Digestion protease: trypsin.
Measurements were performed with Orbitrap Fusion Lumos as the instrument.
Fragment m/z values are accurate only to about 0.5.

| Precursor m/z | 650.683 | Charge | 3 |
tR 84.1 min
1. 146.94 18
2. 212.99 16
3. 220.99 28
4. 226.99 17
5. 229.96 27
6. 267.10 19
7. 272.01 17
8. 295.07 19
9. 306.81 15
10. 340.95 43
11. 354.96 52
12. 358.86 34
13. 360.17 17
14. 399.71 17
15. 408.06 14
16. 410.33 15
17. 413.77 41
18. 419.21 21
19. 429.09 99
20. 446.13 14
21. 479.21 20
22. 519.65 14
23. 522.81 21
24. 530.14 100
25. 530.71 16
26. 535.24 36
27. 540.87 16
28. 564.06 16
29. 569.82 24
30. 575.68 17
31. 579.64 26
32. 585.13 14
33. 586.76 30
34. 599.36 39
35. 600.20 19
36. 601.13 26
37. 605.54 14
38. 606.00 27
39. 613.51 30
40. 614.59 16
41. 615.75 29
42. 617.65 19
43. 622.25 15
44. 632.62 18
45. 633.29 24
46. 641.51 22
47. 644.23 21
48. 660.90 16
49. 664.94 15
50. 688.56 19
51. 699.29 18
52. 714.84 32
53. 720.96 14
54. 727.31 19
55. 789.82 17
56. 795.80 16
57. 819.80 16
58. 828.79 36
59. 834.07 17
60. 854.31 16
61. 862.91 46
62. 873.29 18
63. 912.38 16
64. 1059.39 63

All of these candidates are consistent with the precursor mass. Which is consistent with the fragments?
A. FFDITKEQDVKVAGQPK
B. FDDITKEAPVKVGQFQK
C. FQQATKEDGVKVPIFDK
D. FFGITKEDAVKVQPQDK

A: FFDITKEQDVKVAGQPK. Matched b and y ion counts: 13 for A, 3 for B, 3 for C and 6 for D.

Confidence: firm
Labelled peaks:
m/z 146.94: y1
m/z 267.10: a2
m/z 295.07: b2
m/z 410.33: b3
m/z 413.77: y8^2+
m/z 429.09: y4
m/z 535.24: y10^2+
m/z 599.36: y6
m/z 600.20: y6 iso1
m/z 714.84: y13^2+
m/z 727.31: y7
m/z 789.82: b14^2+
m/z 828.79: y15^2+
m/z 854.31: b15^2+